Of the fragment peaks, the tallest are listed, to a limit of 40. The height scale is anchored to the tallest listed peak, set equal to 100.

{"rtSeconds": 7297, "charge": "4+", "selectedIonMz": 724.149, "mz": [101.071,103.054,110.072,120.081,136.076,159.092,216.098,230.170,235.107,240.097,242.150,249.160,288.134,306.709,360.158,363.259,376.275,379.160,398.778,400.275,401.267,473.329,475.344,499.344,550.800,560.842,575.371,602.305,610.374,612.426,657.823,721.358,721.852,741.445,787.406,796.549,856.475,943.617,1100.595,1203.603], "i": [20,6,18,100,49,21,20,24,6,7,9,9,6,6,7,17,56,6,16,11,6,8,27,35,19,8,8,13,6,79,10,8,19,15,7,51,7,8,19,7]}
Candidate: [TMT6plex]-GLVLIAFSQYLQQCPFDEHVK[TMT6plex] (99%)
Modifications: a TMT 6/10/11-plex tag on the N-terminus and a TMT 6/10/11-plex tag on K21 | Formula: C129[13C]8H211N29[15N]2O35S | Calculated mass: 2892.5614 Da | Backbone bonds with an ion: 11 of 20 | Protein match: Albumin (ALB, P02769) | Position in protein: 45-65 | Order not fixed by the main ion series: G1-L2, I5-A6, S8-Q13, P15-F16, E18-H19
Peak assignments:
376.275  y1
475.344  y2
741.445  y4
856.475  y5
1100.595  y7
550.800  y7^2
1203.603  y8
602.305  y8^2
400.275  b2
499.344  b3
612.426  b4
796.549  b6
943.617  b7
657.823  y9-NH3^2
721.358  y10-H2O^2
721.852  y10-NH3^2
216.098  int(SQ)
235.107  int(FS)
242.150  int(LQ)
360.158  int(PFD)
379.160  int(SQY)
101.071  imm. Q
110.072  imm. H
120.081  imm. F
136.076  imm. Y
230.170  intact tag

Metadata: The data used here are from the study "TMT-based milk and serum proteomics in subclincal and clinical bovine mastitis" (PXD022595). The sample was taken from Bos taurus. Naturally occurring bovine mastitis was studied by quantifying milk and serum proteome changes in healthy cows, cows with subclinical mastitis and cows with clinical mastitis. Samples from individual cows were TMT sixplex labelled together with a pooled internal standard and analysed by shotgun LC-MS/MS; these runs are the serum sets. BCA protein assay; 35 µg protein reduced (DTT), alkylated (IAA), acetone-precipitated, trypsin-digested; TMT sixplex labelling with pooled internal standard; DDA LC-MS/MS on Q Exactive. The enzyme used for digestion was trypsin. Acquisition instrument: Q Exactive.